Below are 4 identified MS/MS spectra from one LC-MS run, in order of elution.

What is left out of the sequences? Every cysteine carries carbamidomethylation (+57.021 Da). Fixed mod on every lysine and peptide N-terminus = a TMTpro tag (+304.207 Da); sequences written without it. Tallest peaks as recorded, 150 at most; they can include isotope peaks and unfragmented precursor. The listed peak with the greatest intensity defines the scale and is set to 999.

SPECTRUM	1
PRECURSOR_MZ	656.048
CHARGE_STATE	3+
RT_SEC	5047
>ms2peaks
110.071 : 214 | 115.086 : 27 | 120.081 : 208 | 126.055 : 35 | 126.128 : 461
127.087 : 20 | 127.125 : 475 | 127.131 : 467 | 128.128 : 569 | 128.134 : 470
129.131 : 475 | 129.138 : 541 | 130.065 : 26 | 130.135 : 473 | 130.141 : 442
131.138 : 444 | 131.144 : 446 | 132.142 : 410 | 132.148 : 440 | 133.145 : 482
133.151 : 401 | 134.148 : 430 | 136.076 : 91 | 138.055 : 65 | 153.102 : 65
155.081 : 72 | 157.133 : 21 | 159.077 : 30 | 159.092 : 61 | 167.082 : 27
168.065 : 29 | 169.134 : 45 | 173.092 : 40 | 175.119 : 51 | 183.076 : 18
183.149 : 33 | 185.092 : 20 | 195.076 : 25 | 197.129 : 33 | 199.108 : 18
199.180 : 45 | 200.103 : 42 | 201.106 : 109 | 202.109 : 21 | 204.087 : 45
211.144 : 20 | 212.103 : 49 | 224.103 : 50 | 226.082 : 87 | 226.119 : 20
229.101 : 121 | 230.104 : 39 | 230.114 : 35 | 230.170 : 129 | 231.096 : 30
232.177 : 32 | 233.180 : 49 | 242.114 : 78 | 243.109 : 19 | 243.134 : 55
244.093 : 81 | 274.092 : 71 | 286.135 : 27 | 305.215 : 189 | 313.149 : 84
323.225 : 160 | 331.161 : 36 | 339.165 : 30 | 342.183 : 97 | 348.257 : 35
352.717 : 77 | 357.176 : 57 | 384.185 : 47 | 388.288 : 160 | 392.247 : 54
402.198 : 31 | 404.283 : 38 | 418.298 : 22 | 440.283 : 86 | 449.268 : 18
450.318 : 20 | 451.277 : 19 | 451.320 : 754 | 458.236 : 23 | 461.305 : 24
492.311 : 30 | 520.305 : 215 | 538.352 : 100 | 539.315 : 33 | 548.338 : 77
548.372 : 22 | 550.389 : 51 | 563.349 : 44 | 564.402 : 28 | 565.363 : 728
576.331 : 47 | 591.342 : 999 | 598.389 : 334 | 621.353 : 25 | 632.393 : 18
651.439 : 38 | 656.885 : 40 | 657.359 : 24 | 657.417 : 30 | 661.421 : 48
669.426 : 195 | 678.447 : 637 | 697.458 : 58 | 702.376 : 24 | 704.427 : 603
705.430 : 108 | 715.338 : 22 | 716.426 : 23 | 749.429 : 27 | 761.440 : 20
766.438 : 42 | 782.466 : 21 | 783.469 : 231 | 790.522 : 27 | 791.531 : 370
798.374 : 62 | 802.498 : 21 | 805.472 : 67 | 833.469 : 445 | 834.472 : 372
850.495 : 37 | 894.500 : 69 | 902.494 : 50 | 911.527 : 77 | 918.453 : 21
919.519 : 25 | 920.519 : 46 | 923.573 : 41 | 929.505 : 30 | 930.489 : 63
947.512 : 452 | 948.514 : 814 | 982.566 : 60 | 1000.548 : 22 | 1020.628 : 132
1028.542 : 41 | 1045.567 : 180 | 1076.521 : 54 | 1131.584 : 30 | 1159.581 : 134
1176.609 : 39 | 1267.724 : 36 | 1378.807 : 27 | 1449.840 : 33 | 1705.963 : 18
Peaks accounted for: 126.128 (reporter); 127.125 (reporter); 127.131 (reporter); 128.128 (reporter); 128.134 (reporter); 129.131 (reporter); 129.138 (reporter); 130.135 (reporter); 130.141 (reporter); 131.138 (reporter); 131.144 (reporter); 132.142 (reporter); 132.148 (reporter); 133.145 (reporter); 133.151 (reporter); 134.148 (reporter); 200.103 (internal GAA); 201.106 (internal PM-28); 202.109 (internal PM-28 isotope); 212.103 (internal NP); 226.082 (internal EN-18); 229.101 (internal PM); 230.104 (internal PM isotope); 243.134 (internal LE); 244.093 (internal EN); 305.215 (intact tag); 339.165 (internal LEN-18); 342.183 (internal PML); 357.176 (internal LEN); 392.247 (b1); 449.268 (b2); 451.320 (y1); 492.311 (a3); 520.305 (b3); 548.338 (y2-17); 563.349 (a4); 565.363 (y2); 591.342 (b4); 661.421 (y3-17); 678.447 (y3); 704.427 (b5); 705.430 (b5 isotope); 791.531 (y4); 805.472 (a6); 833.469 (b6); 834.472 (b6 isotope); 919.519 (a7); 929.505 (b7-18); 930.489 (b7-17); 947.512 (b7)
ID: SGAALENPMLLNK
P(correct): 99%
Elemental formula: C74[13C]14H150N18[15N]4O25S | Calculated monoisotopic mass: 1965.1214 Da | Share of listed intensity explained: 70% | Organism: Rattus norvegicus

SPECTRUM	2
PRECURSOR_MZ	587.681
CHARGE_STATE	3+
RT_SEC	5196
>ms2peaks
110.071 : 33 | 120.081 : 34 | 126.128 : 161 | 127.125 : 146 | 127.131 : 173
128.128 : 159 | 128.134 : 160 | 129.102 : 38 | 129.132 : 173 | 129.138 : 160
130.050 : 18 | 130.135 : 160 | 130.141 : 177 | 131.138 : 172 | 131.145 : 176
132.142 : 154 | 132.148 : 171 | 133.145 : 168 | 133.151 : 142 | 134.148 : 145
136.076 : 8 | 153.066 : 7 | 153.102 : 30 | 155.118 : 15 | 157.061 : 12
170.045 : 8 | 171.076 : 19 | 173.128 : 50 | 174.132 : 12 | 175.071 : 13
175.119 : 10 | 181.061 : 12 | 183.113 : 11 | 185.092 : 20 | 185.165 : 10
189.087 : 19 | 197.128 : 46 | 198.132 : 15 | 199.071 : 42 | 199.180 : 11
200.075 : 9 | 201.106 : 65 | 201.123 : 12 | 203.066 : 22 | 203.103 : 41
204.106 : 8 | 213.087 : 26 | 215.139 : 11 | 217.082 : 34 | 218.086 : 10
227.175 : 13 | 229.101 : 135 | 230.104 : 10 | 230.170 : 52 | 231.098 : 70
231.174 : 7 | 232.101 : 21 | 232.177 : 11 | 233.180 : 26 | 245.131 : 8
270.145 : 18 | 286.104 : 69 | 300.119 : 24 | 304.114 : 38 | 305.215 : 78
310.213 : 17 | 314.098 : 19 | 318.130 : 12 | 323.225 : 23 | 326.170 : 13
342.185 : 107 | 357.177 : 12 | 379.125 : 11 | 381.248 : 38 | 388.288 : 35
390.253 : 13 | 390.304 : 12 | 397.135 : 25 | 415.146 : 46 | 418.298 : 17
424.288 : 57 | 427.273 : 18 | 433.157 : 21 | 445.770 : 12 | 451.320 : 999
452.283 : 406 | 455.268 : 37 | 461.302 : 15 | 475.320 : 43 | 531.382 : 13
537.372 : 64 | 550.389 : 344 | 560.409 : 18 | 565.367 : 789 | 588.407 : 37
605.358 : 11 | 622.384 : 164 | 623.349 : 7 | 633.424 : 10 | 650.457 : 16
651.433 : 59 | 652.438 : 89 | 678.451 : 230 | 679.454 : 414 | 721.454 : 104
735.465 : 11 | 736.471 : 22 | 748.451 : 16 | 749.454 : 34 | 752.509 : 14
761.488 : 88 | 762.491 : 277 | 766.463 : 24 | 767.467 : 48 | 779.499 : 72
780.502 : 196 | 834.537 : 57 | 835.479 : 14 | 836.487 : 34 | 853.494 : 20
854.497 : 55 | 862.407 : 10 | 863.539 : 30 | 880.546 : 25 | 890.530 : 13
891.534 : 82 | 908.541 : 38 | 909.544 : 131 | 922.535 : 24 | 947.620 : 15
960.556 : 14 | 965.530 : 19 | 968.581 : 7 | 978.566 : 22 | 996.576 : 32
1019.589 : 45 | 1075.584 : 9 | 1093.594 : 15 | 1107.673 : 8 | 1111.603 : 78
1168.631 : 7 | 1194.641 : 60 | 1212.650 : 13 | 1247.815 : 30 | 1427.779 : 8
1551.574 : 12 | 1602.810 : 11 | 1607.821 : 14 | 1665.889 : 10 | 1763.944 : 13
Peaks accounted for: 120.081 (Imm-F); 126.128 (reporter); 127.125 (reporter); 127.131 (reporter); 128.128 (reporter); 128.134 (reporter); 129.132 (reporter); 129.138 (reporter); 130.135 (reporter); 130.141 (reporter); 131.138 (reporter); 131.145 (reporter); 132.142 (reporter); 132.148 (reporter); 133.145 (reporter); 133.151 (reporter); 134.148 (reporter); 173.128 (internal TV-28); 174.132 (internal TV-28 isotope); 175.071 (internal SD-28); 183.113 (internal TV-18); 189.087 (internal ES-28); 197.128 (internal LT-18); 198.132 (internal LT-18 isotope); 199.071 (internal ES-18); 199.180 (internal IL-28); 200.075 (internal ES-18 isotope); 201.123 (internal TV); 203.066 (internal SD); 203.103 (internal TE-28); 204.106 (internal TE-28 isotope); 213.087 (internal TE-18); 215.139 (internal LT); 217.082 (internal ES); 218.086 (internal ES isotope); 227.175 (internal IL); 231.098 (internal TE); 232.101 (internal TE isotope); 286.104 (internal SDT-18); 300.119 (internal TES-18); 304.114 (internal SDT); 305.215 (intact tag); 318.130 (internal TES); 424.288 (a1); 433.157 (internal TESD); 451.320 (y1); 452.283 (b1); 537.372 (a2); 550.389 (y2); 565.367 (b2); 633.424 (y3-18); 650.457 (a3); 651.433 (y3); 678.451 (b3); 748.451 (y4-18); 761.488 (b4-18); 766.463 (y4); 779.499 (b4); 835.479 (y5-18); 853.494 (y5); 880.546 (a5); 890.530 (b5-18); 908.541 (b5)
ID: FILTESDTVK
P(correct): 99%
Elemental formula: C68[13C]14H135N13[15N]4O24 | Calculated monoisotopic mass: 1760.0217 Da | Share of listed intensity explained: 66% | Organism: Rattus norvegicus

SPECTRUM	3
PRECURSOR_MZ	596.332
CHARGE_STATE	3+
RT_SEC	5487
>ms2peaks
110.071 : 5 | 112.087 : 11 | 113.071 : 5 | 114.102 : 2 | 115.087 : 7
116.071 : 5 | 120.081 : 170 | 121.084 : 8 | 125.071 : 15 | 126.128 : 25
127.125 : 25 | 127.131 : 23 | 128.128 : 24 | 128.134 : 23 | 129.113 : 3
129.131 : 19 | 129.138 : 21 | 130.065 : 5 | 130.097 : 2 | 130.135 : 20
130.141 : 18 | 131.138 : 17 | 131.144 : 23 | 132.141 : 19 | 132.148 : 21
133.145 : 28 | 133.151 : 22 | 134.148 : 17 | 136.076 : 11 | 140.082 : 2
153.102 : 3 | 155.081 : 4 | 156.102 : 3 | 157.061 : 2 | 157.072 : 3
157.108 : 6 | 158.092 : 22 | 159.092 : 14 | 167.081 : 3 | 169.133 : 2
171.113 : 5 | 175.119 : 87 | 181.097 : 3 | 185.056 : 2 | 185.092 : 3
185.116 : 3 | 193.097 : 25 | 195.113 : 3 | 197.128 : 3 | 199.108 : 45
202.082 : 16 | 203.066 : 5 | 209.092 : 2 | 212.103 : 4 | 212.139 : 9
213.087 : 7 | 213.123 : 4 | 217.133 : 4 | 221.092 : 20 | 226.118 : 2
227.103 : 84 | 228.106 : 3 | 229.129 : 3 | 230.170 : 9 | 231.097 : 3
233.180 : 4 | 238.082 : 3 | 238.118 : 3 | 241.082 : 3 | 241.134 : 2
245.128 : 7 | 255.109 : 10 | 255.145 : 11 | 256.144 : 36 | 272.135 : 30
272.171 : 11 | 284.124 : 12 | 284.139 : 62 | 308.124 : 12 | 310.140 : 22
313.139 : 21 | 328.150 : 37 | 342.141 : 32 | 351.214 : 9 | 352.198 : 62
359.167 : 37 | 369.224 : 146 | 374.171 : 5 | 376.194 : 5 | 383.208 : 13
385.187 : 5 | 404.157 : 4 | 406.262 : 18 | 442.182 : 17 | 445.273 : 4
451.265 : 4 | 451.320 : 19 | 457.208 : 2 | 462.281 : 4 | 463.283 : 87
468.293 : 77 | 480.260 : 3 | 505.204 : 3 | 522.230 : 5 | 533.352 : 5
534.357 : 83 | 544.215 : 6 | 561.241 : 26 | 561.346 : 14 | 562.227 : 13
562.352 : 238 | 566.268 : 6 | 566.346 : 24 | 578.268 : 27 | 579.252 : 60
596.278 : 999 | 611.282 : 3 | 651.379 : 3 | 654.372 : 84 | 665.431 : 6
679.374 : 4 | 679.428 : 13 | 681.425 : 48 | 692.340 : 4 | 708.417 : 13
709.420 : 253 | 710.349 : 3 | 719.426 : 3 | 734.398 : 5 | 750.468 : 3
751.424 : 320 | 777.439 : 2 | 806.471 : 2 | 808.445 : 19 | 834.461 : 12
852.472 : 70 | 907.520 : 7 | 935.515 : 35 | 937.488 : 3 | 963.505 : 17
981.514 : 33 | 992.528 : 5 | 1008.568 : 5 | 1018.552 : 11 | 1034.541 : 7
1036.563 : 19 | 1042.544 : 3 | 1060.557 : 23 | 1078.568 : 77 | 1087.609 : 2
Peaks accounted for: 112.087 (Imm-R-17); 120.081 (Imm-F); 121.084 (Imm-F isotope); 126.128 (reporter); 127.125 (reporter); 127.131 (reporter); 128.128 (reporter); 128.134 (reporter); 129.113 (Imm-R); 129.131 (reporter); 129.138 (reporter); 130.135 (reporter); 130.141 (reporter); 131.138 (reporter); 131.144 (reporter); 132.141 (reporter); 132.148 (reporter); 133.145 (reporter); 133.151 (reporter); 134.148 (reporter); 157.108 (y1-18); 158.092 (y1-17); 159.092 (Imm-W); 169.133 (internal VP-28); 171.113 (internal TP-28); 175.119 (y1); 181.097 (internal TP-18); 185.116 (y3(2+)); 195.113 (internal PP); 197.128 (internal VP); 199.108 (internal TP); 209.092 (internal PE-18); 213.087 (internal ET-18); 217.133 (internal FP-28); 227.103 (internal PE); 228.106 (internal PE isotope); 231.097 (internal ET); 245.128 (internal FP); 255.145 (y2-17); 256.144 (internal PW-28); 272.171 (y2); 284.139 (internal PW); 310.140 (internal PET-18); 328.150 (internal PET); 351.214 (y3-18); 352.198 (y3-17); 369.224 (y3); 374.171 (internal FPE); 383.208 (internal PWV); 385.187 (internal TPW); 406.262 (b1); 445.273 (b2-18); 451.265 (y4-17); 463.283 (b2); 468.293 (y4); 480.260 (internal PWVP); 534.357 (a3); 562.352 (b3); 611.282 (internal PETPW); 654.372 (y5); 681.425 (a4); 709.420 (b4); 710.349 (internal PETPWV); 734.398 (y6-17); 751.424 (y6); 806.471 (b5); 834.461 (y7-18); 852.472 (y7); 907.520 (a6); 935.515 (b6); 963.505 (y8-18); 981.514 (y8); 1008.568 (a7); 1018.552 (b7-18); 1036.563 (b7); 1060.557 (y9-18); 1078.568 (y9)
ID: TGVFPETPWVPPR
P(correct): 99%
Elemental formula: C79[13C]7H128N18[15N]2O21 | Calculated monoisotopic mass: 1785.9738 Da | Share of listed intensity explained: 62% | Organism: Rattus norvegicus

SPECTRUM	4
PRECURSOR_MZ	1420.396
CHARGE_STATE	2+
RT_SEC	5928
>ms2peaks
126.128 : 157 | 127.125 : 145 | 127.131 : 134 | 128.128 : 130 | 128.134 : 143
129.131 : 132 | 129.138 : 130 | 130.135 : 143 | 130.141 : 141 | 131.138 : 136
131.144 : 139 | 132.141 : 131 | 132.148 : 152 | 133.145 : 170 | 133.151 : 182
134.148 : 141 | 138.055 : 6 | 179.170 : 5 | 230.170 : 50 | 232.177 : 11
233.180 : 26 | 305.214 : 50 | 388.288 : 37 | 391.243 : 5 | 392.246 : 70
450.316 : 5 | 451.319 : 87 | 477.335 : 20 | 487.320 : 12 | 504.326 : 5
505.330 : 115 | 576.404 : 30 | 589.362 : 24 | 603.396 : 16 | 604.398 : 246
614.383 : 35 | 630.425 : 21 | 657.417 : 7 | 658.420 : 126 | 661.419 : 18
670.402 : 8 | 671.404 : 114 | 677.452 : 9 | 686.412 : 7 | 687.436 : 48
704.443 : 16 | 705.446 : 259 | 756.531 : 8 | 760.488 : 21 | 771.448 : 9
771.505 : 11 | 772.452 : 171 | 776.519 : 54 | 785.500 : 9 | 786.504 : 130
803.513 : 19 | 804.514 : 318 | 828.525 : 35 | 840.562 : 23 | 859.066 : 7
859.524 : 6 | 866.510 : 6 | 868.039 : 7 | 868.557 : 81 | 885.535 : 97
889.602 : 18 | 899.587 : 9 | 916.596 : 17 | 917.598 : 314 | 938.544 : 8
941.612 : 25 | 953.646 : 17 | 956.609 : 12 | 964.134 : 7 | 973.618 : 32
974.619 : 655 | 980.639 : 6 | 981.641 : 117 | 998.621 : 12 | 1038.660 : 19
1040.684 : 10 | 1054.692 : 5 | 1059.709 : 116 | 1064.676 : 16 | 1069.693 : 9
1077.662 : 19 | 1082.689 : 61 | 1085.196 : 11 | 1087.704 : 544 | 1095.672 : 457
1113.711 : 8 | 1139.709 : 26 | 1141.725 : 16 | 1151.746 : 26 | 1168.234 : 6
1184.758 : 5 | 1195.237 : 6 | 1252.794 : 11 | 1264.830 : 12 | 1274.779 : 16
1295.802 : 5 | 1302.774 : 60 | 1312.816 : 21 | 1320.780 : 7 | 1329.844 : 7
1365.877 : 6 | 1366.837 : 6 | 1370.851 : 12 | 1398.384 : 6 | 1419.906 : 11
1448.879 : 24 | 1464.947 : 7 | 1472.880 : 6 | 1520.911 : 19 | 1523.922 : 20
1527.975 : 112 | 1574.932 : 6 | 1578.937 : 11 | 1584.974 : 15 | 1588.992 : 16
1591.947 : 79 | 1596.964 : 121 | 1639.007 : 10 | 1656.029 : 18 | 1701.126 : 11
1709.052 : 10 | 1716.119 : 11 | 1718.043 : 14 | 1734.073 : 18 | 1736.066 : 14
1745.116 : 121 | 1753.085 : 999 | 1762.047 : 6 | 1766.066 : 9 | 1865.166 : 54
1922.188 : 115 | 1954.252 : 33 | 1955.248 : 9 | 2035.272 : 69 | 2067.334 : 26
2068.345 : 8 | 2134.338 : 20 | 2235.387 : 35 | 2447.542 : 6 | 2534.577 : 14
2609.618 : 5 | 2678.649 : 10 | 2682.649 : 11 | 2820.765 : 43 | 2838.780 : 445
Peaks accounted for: 126.128 (reporter); 127.125 (reporter); 127.131 (reporter); 128.128 (reporter); 128.134 (reporter); 129.131 (reporter); 129.138 (reporter); 130.135 (reporter); 130.141 (reporter); 131.138 (reporter); 131.144 (reporter); 132.141 (reporter); 132.148 (reporter); 133.145 (reporter); 133.151 (reporter); 134.148 (reporter); 305.214 (intact tag); 392.246 (b1); 451.319 (y1); 477.335 (a2); 487.320 (b2-18); 505.330 (b2); 576.404 (a3); 604.398 (b3); 614.383 (y2); 658.420 (internal PQK); 671.404 (y3); 677.452 (a4); 687.436 (b4-18); 705.446 (b4); 756.531 (internal KPII); 771.505 (internal IPQK); 772.452 (y4); 776.519 (a5); 786.504 (b5-18); 804.514 (b5); 828.525 (y9(2+)); 868.039 (y10-18(2+)); 868.557 (internal PQKPI); 885.535 (y5); 889.602 (a6); 899.587 (b6-18); 917.598 (b6); 956.609 (b7-18); 974.619 (b7); 981.641 (internal PQKPII); 998.621 (y6); 1059.709 (a8); 1069.693 (b8-18); 1077.662 (y7-18); 1085.196 (b15(2+)); 1087.704 (b8); 1095.672 (y7); 1113.711 (b16(2+)); 1168.234 (y16(2+)); 1184.758 (b9); 1195.237 (b17(2+)); 1312.816 (b10); 1527.975 (y8); 1639.007 (y9-17); 1656.029 (y9); 1736.066 (y10-17); 1745.116 (b11); 1753.085 (y10)
ID: SLVTVLGIPQKPIITGYK
P(correct): 99%
Elemental formula: C115[13C]21H230N24[15N]6O33 | Calculated monoisotopic mass: 2838.7768 Da | Share of listed intensity explained: 79% | Organism: Rattus norvegicus

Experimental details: Sampled organism(s): Rattus norvegicus. Conditions of this sample: material: hippocampus; time: young adult (8 weeks old at start); tmt mix: ethanol gavage and water gavage rats; fraction: 8. Proteins were proteolysed with trypsin. The instrument used was Q Exactive HF.